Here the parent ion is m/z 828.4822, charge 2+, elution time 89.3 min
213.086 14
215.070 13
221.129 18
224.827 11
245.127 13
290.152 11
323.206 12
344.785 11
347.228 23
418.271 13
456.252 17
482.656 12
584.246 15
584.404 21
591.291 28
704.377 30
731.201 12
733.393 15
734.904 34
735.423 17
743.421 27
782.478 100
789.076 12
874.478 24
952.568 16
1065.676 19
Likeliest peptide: GLPDAHLGLPPGLAK(lac)K (doubtful)
Marked peaks:
782.48  y7
734.90  y14-NH3^2
704.38  b7
591.29  b6
743.42  y14^2
874.48  b9
347.23  y2
1065.68  y10
952.57  y9
213.09  int(PD)
418.27  y3

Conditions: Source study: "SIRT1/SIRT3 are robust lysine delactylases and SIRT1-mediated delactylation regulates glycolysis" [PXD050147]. Taxon: Homo sapiens. Recorded for this sample: strain: HepG2; material: cells; health: hepatoblastoma; genotype: SIRT1 knockout; extract: lysine lactylation peptide enrichment (pan anti-Kla). Protease: trypsin. The measurements used Q Exactive HF as the mass spectrometer and HCD for fragmentation.